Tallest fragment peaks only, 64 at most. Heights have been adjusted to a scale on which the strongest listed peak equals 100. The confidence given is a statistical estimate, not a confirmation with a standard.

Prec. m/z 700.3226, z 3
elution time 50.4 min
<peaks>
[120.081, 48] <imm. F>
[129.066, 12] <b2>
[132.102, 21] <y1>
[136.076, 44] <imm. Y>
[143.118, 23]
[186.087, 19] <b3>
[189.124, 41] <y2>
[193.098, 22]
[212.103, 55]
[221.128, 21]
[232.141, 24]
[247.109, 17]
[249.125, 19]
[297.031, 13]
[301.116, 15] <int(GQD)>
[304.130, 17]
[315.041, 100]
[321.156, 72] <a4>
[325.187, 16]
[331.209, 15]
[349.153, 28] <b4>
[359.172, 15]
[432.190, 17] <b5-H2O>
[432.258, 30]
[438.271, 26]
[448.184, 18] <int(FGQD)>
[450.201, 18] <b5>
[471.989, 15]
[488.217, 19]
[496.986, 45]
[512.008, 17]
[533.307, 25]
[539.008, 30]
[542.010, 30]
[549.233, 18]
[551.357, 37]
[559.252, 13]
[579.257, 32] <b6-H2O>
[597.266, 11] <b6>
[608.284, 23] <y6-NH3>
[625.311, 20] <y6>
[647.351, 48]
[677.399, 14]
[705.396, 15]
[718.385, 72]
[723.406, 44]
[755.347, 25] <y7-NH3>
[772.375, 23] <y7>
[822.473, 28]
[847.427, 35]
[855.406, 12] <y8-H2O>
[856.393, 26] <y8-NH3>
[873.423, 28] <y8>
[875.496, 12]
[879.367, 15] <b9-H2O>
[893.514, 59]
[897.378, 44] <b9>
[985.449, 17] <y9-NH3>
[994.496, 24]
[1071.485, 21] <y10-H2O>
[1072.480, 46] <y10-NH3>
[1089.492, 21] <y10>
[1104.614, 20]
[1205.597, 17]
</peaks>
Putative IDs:
1. GAGYTFGQDISETFNHANGL (prob. 99%)
Modifications: none; Bond coverage: 12 of 19; Precursor neutral mass: 2097.946 Da; Order not shown by the fragments: G1-A2, G7-D9, S11-E12, N15-N18

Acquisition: This sample is of Homo sapiens origin. Fragmentation | HCD.